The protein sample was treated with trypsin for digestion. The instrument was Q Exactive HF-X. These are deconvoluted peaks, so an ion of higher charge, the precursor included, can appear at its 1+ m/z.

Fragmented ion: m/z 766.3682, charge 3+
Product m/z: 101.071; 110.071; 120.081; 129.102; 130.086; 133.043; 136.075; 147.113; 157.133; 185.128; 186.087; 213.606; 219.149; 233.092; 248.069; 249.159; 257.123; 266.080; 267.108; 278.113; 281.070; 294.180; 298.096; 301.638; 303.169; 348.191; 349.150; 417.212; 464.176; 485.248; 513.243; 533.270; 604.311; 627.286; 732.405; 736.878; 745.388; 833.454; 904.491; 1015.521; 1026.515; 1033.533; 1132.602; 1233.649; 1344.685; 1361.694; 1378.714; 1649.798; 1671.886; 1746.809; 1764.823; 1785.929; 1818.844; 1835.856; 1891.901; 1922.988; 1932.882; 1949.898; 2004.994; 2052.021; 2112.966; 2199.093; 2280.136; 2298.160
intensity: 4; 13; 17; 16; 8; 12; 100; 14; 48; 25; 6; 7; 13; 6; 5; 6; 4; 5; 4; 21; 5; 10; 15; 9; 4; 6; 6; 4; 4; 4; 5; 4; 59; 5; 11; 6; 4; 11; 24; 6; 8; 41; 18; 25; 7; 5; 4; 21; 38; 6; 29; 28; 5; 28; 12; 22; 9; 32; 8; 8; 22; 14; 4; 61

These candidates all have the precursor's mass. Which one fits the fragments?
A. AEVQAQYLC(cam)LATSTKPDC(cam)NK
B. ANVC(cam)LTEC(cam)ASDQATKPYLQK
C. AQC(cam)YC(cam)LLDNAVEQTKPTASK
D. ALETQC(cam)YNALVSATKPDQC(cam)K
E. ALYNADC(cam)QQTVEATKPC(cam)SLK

E. Matches among the b and y ions: 1 for A, 3 for B, 2 for C, 3 for D and 17 for E.

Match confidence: 0.99
Assignments: immonium Y 136.075 | y5 604.311 | a2 157.133 | y9 1033.533 | y17 1949.898 | y15 1764.823 | y16 1835.856 | b2 185.128 | y11 1233.649 | y8 904.491 | y18 2112.966 | internal YN 278.113 | y14 1649.798 | y10 1132.602 | y1-H2O 129.102 | y1 147.113 | immonium C(cam) 133.043 | y6 732.405 | y7 833.454 | y1-NH3 130.086 | y12-NH3 1344.685 | internal NA 186.087 | y9-H2O 1015.521 | y13-NH3++ 736.878 | b3 348.191 | y15-H2O 1746.809 | internal YNA 349.150 | internal C(cam)S 248.069 | y16-NH3 1818.844 | internal QQ 257.123 | b5 533.270 | immonium Q 101.071 | y13++ 745.388 | internal YNAD 464.176